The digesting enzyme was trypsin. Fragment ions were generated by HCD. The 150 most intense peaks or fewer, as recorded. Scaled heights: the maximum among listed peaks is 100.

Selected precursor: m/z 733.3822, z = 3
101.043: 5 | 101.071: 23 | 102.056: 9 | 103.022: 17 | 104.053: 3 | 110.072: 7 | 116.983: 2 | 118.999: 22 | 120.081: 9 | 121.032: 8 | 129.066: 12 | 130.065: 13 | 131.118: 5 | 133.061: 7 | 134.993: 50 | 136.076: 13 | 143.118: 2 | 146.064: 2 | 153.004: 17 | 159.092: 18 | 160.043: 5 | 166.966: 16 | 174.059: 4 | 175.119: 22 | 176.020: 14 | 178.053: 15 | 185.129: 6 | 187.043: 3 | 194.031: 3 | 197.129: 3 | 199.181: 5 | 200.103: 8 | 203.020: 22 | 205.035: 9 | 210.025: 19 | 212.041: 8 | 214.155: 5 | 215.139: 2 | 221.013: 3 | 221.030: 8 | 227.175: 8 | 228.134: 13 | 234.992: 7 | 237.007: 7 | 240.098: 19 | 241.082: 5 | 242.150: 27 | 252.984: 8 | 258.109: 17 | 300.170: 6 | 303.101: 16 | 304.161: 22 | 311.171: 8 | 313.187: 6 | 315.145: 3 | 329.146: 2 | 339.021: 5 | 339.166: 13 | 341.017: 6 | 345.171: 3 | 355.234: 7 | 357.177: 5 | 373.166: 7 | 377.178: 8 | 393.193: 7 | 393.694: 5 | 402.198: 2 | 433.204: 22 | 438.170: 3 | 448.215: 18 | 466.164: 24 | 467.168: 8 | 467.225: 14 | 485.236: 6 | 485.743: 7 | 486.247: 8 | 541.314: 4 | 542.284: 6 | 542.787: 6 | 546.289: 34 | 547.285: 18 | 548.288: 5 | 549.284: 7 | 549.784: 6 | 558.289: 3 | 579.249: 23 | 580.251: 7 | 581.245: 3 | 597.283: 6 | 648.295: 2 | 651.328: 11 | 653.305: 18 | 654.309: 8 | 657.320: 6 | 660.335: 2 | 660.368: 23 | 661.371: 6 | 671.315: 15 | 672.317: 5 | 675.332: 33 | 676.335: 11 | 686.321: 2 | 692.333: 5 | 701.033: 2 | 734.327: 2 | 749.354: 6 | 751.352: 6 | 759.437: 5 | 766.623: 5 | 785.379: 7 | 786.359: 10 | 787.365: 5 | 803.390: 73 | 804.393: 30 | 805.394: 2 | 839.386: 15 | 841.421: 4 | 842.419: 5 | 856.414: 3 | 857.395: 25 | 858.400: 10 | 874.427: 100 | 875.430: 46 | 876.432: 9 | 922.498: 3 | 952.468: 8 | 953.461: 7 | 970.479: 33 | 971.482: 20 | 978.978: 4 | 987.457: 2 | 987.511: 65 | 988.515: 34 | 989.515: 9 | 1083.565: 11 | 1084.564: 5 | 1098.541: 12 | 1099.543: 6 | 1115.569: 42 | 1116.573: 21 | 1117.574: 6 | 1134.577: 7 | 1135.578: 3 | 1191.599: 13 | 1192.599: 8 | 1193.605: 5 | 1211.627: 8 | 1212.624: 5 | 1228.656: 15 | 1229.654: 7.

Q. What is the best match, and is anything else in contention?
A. EQVQWWLLQLAQELEER (prob. 0.99)

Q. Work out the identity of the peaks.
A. 101.071 [imm Q]; 102.056 [a1]; 159.092 [imm W]; 175.119 [y1]; 185.129 [int. LA]; 199.181 [int. LL-CO]; 200.103 [int. AQ]; 214.155 [int. LQ-CO]; 227.175 [int. LL]; 228.134 [int. QV]; 240.098 [b2-H2O]; 241.082 [b2-NH3]; 242.150 [int. LQ]; 258.109 [b2]; 300.170 [int. WL]; 304.161 [y2]; 313.187 [int. QLA]; 315.145 [int. QW]; 329.146 [int. AQE]; 339.166 [b3-H2O]; 345.171 [int. WW-CO]; 355.234 [int. LLQ]; 357.177 [b3]; 373.166 [int. WW]; 393.193 [y6-H2O^2+]; 393.694 [y6-H2O^2+ 13C]; 402.198 [y6^2+]; 433.204 [y3]; 467.225 [b4-H2O]; 485.236 [b4]; 485.743 [y8-NH3^2+]; 486.247 [int. WWL]; 541.314 [int. WLLQ]; 546.289 [y4]; 549.284 [y9-H2O^2+]; 549.784 [y9-H2O^2+ 13C]; 558.289 [y9^2+]; 653.305 [b5-H2O]; 654.309 [b5-H2O 13C]; 657.320 [y5-H2O]; 671.315 [b5]; 672.317 [b5 13C]; 675.332 [y5]; 676.335 [y5 13C]; 785.379 [y6-H2O]; 786.359 [y6-NH3]; 787.365 [y6-NH3 13C]; 803.390 [y6]; 804.393 [y6 13C]; 805.394 [y6 13C2]; 839.386 [b6-H2O]; 856.414 [y7-H2O]; 857.395 [b6]; 858.400 [b6 13C]; 874.427 [y7]; 875.430 [y7 13C]; 876.432 [y7 13C2]; 952.468 [b7-H2O]; 970.479 [b7]; 971.482 [b7 13C]; 987.511 [y8]; 988.515 [y8 13C]; 989.515 [y8 13C2]; 1083.565 [b8]; 1084.564 [b8 13C]; 1098.541 [y9-NH3]; 1099.543 [y9-NH3 13C]; 1115.569 [y9]; 1116.573 [y9 13C]; 1117.574 [y9 13C2]; 1211.627 [b9]; 1212.624 [b9 13C]; 1228.656 [y10]; 1229.654 [y10 13C]

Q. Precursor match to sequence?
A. The mass error is +3.6 ppm, as the calculated m/z is 733.3795.

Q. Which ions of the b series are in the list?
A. b2, b3, b4, b5, b6, b7, b8 and b9.

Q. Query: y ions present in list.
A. y1, y2, y3, y4, y5, y6, y7, y8, y9 and y10.

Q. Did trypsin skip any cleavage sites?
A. No missed sites.